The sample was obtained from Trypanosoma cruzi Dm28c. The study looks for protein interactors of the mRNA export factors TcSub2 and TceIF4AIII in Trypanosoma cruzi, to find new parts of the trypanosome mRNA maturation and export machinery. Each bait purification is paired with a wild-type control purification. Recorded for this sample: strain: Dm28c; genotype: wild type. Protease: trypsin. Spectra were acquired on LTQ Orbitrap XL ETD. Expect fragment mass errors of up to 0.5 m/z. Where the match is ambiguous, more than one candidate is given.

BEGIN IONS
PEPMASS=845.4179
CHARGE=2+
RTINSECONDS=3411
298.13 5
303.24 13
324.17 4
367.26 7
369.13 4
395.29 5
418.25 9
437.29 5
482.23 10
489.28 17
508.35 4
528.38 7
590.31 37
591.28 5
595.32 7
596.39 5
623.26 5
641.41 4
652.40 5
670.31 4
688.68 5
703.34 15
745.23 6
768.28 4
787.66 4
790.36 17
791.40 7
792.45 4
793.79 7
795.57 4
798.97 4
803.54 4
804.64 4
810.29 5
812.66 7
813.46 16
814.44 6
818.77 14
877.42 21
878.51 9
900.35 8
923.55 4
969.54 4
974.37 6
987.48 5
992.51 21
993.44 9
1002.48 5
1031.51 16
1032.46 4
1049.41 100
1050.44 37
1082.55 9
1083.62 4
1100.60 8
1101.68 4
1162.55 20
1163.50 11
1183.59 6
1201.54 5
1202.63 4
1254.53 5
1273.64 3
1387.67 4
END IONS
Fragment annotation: y2 303.24 | y3 418.25 | y4 489.28 | y5 590.31 | y6 703.34 | y7 790.36 | y8 877.42 | y9 992.51 | y10 1049.41 | y11 1162.55 | b5 528.38 | b6 641.41 | b8 813.46 | b9 900.35 | b10 987.48 | b11 1100.60 | b12 1201.54 | b14 1387.67 | y10-H2O 1031.51 | b10-H2O 969.54 | b11-H2O 1082.55 | b12-H2O 1183.59 | a7 670.31 | y5 iso1 591.28 | y7 iso1 791.40 | b8 iso1 814.44 | y8 iso1 878.51 | y9 iso1 993.44 | y10 iso1 1050.44 | b11-H2O iso1 1083.62 | b11 iso1 1101.68 | y11 iso1 1163.50 | b12 iso1 1202.63
Proposed peptide: ALDS[Formyl]LLGDSSLTADQR
Conf.: tentative
Close rivals: [Formyl]-ALDSLLGDSSLTADQR (doubtful)